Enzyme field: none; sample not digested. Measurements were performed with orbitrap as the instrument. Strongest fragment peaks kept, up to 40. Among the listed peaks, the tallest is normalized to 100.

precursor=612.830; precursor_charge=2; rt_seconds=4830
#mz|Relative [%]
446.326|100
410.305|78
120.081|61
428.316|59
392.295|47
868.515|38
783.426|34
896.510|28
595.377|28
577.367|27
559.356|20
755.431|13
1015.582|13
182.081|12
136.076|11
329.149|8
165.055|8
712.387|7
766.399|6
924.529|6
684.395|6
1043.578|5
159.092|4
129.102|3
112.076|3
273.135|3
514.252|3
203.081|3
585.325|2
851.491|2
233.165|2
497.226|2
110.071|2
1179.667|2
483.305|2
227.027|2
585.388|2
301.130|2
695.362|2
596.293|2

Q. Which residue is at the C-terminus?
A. That is tyrosine (Y).

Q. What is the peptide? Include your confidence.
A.
1) NWGRVVALFY (0.99)

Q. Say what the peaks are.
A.
120.08  F immonium
136.08  Y immonium
159.09  W immonium
182.08  y1+
273.14  a2+
301.13  b2+
329.15  y2+
497.23  b4-NH3+
514.25  b4+
596.29  b5-NH3+
684.40  a6+
695.36  b6-NH3+
712.39  b6+
755.43  a7+
766.40  b7-NH3+
783.43  b7+
868.52  a8+
896.51  b8+
924.53  y8+
1015.58  a9+
1043.58  b9+

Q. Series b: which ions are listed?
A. b2, b4, b6, b7, b8 and b9.

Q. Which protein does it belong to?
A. Apoptosis regulator BAX (BAX, Q07812), residues 106 to 115.

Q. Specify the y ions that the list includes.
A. y1, y2 and y8.